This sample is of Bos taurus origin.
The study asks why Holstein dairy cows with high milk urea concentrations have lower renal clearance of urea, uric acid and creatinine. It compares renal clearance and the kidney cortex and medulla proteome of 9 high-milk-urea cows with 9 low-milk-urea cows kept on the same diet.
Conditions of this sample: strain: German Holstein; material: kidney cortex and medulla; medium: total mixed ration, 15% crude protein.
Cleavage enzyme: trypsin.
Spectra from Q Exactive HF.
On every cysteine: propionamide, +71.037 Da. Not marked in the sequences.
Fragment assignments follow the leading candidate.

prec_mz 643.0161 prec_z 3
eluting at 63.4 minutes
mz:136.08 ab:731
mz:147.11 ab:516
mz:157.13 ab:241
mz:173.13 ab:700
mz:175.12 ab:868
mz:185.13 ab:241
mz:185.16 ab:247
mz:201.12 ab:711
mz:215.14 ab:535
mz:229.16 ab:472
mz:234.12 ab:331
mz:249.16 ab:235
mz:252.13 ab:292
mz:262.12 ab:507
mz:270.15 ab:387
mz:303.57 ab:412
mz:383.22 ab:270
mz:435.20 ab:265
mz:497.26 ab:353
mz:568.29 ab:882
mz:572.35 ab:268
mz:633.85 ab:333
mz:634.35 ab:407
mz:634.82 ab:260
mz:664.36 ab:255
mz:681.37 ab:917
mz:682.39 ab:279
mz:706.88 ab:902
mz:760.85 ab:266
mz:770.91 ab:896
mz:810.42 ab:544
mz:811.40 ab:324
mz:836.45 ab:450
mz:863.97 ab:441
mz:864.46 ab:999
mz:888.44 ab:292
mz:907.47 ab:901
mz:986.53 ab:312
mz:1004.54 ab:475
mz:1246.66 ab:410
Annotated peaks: none
Best candidate: no confident match